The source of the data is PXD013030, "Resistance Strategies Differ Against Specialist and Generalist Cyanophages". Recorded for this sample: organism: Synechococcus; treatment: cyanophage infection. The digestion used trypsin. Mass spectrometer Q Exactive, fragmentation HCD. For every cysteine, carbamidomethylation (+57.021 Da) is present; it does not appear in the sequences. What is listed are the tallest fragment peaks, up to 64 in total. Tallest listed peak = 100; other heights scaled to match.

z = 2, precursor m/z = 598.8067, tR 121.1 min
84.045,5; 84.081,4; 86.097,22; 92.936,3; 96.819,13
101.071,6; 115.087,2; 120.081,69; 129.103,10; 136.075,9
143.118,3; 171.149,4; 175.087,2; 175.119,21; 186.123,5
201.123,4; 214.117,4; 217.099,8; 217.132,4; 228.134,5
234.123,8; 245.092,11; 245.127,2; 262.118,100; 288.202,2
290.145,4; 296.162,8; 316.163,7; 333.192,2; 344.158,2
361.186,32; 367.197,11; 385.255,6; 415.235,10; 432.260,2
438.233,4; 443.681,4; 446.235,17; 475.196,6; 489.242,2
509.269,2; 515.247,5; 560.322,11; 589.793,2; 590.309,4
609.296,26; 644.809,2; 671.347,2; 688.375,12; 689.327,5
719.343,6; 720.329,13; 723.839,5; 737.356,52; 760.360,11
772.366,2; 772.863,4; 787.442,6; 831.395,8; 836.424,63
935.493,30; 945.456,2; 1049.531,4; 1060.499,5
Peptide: FNVVQYGVDR
Est. probability: 0.99
Modifications: none
Molecular formula: C54H81N15O16
Explained intensity: 68%
Cleavages seen: 8 of 9
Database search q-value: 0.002
Neutral mass: 1195.599 Da
Ions assigned:
mz,ion
84.045,imm Q-NH3
101.071,imm Q
120.081,imm F
136.075,imm Y
175.119,y1
186.123,NV-CO internal
214.117,NV internal
228.134,VQ internal
234.123,a2
245.092,b2-NH3
262.118,b2
290.145,y2
333.192,a3
344.158,b3-NH3
361.186,b3
446.235,y4
609.296,y5
719.343,y6-H2O
720.329,y6-NH3
737.356,y6
836.424,y7
935.493,y8
1049.531,y9